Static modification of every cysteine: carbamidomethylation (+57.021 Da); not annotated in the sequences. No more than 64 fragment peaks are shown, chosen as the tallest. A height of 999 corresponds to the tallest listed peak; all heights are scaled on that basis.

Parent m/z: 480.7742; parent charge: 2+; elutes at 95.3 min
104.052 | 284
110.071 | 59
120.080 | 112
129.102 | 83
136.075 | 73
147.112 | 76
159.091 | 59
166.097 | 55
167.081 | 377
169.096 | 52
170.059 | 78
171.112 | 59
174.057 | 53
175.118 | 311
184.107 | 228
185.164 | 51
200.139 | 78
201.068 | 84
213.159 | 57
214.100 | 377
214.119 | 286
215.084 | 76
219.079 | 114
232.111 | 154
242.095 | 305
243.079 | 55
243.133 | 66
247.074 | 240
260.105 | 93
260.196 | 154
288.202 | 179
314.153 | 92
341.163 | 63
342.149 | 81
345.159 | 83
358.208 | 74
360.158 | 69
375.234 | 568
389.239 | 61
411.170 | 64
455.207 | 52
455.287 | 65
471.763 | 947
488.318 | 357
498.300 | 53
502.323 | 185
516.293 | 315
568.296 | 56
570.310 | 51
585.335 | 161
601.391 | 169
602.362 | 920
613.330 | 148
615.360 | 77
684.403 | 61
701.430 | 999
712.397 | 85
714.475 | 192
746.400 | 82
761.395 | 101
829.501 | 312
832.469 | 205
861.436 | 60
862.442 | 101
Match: MDLVLELK, probability 99%
PTMs: none
Monoisotopic mass: 959.5362 Da
Bonds covered: 7 of 7
Protein match: Inositol 1,4,5-trisphosphate-gated calcium channel ITPR1 (ITPR1, Q14643)
Taxon: Homo sapiens
Measured neutral mass: 959.534 Da
Peak identities: 147.11 y1, 260.20 y2, 389.24 y3, 502.32 y4, 601.39 y5, 714.48 y6, 829.50 y7, 247.07 b2, 360.16 b3, 129.10 y1-H2O, 342.15 b3-H2O, 219.08 a2, 455.29 LVLE internal, 104.05 imm M

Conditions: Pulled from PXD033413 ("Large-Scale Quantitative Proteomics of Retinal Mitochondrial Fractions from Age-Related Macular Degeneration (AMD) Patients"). Organism(s): Homo sapiens. Sample conditions: material: retinal pigment epithelium, organelle-enriched fraction; clinical group: early AMD (Minnesota Grading System stage 2). Digest: trypsin. Instrument used: Orbitrap Fusion Lumos.